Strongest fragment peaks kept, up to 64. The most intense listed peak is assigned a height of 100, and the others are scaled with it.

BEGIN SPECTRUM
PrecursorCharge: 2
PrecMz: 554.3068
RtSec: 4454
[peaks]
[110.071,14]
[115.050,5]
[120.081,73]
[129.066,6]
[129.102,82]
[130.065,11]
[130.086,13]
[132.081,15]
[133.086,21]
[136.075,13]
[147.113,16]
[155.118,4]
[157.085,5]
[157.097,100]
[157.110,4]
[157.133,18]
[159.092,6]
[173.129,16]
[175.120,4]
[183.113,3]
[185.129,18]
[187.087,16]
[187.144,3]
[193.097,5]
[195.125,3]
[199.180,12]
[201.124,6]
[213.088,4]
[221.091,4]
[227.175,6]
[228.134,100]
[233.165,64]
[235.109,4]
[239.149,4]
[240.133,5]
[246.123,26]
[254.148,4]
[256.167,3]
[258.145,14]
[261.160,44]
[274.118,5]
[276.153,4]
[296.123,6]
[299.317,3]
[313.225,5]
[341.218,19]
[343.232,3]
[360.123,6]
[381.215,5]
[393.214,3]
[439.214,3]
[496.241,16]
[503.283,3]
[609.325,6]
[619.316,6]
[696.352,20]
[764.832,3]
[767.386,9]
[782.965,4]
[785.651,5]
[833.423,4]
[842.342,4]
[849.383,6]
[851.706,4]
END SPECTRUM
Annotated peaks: y1 (147.113), y2 (276.153), y3 (439.214), y4 (496.241), y5 (609.325), y6 (696.352), y7 (767.386), b1 (157.097), b2 (228.134), b3 (341.218), y1-NH3 (130.086), y2-H2O (258.145), a1 (129.102), a3 (313.225), int. AL-CO (157.133), int. SL-CO (173.129), int. SL-H2O (183.113), int. AL (185.129), int. GY-CO (193.097), int. SL (201.124), int. GY (221.091), int. ALA (256.167), Y immonium (136.075)
ID: [Carbamyl]-LALASLGYEK
Posterior probability: 90%
Other possibilities: nothing close
Elemental formula: C50H82N12O16
Share of listed intensity explained: 53%
Bond coverage: 9 of 9
From protein: Programmed cell death 6-interacting protein (PDCD6IP, Q8WUM4)

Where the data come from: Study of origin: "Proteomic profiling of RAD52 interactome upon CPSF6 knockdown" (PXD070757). Material from Homo sapiens was analysed. Recorded for this sample: strain: HEK293T; material: cells; genotype: control shRNA; extract: anti-FLAG immunoprecipitation. The proteins underwent trypsin digestion. Instrument = Q Exactive; fragmentation = HCD.